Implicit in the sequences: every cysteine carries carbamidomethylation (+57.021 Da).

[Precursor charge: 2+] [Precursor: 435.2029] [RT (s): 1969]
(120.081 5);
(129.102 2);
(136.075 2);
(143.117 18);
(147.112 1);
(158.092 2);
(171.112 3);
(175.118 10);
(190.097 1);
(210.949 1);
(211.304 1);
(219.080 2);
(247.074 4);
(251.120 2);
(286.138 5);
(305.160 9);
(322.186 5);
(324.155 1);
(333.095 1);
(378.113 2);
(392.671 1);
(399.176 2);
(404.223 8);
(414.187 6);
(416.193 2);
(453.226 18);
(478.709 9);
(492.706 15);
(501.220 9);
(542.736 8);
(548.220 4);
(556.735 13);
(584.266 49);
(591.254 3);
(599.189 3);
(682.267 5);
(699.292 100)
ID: GLDMMFR (0.99)
Elemental formula: C37H60N10O10S2
Monoisotopic mass: 868.3935 Da
Precursor mass error: -2.6 ppm
Explained intensity: 73%
From protein: Glutamate--cysteine ligase (PPAR00522_LOCUS14924, A0A7S0V987)
Neutral mass: 868.391 Da
Marked peaks: 699.292 (y5), 584.266 (y4), 143.117 (a2), 453.226 (y3), 175.118 (y1), 305.160 (y2-17), 682.267 (y5-17), 120.081 (imm. F), 286.138 (b3), 322.186 (y2), 247.074 (int DM), 548.220 (b5), 171.112 (b2), 158.092 (y1-17), 378.113 (int DMM), 219.080 (int DM-28)

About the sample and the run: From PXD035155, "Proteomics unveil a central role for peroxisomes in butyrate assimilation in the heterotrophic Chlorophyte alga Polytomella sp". Derived from Polytomella sp. SAG 198.80. Sample details: strain: SAG 198.80; material: cells; medium: HBP medium with butyrate (1 gC/L); time: exponential growth phase. The digestion used trypsin. The data come from Q Exactive HF.